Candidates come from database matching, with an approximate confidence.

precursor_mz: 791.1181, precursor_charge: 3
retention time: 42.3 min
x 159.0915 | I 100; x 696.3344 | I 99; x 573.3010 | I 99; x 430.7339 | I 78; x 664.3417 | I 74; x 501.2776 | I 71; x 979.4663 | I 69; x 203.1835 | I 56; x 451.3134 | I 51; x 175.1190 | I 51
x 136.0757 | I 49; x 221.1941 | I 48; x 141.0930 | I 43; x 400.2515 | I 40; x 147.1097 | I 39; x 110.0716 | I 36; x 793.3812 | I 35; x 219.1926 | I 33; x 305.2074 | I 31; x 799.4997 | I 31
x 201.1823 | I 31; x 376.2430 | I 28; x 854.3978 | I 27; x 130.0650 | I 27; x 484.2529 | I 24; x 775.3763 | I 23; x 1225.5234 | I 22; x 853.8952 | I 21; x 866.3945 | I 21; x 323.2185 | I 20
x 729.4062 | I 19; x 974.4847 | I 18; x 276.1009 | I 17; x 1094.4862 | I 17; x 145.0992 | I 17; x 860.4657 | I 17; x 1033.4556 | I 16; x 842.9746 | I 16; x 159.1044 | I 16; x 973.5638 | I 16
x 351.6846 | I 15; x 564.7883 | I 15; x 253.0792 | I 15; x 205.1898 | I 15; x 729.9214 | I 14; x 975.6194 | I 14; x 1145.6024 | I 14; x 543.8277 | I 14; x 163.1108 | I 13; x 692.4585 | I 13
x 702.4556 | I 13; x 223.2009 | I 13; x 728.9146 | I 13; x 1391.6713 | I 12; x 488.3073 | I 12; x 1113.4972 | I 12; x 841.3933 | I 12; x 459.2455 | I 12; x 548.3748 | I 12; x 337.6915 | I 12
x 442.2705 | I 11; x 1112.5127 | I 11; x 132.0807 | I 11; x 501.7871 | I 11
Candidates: {"[+304.2054]-ALEQLNLESQAAPPGPK[+304.2054]": "90%"}
Formula: C91[13C]14H175N27[15N]2O32
Calculated monoisotopic mass: 2370.3368 Da
Precursor mass error: -1.8 ppm
Intensity explained: 11%
Bonds covered: 6 of 16
From protein: Putative UBX domain-containing protein 6-like (C7M84_023767, A0A423U2V9)
Location: 93-109
Precursor neutral mass: 2370.332 Da
Stretches of unproven order: L2-N6, L7-A12, P14-G15
Fragment annotation:
- 451.3134: y1
- 400.2515: y5²⁺
- 799.4997: y5
- 376.2430: b1
- 729.4062: b4-NH3
- 973.5638: b6
- 702.4556: y4
- 548.3748: y2

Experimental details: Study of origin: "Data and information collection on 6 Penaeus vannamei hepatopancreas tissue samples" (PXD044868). The material is from Penaeus vannamei. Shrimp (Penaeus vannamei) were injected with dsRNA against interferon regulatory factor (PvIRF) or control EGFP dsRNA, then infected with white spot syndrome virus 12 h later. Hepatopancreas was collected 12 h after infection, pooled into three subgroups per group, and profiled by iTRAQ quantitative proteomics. The sample: material: hepatopancreas; treatment: white spot syndrome virus infection; time: 12 h post infection. Enzyme used for proteolysis: trypsin. Acquired on Q Exactive HF.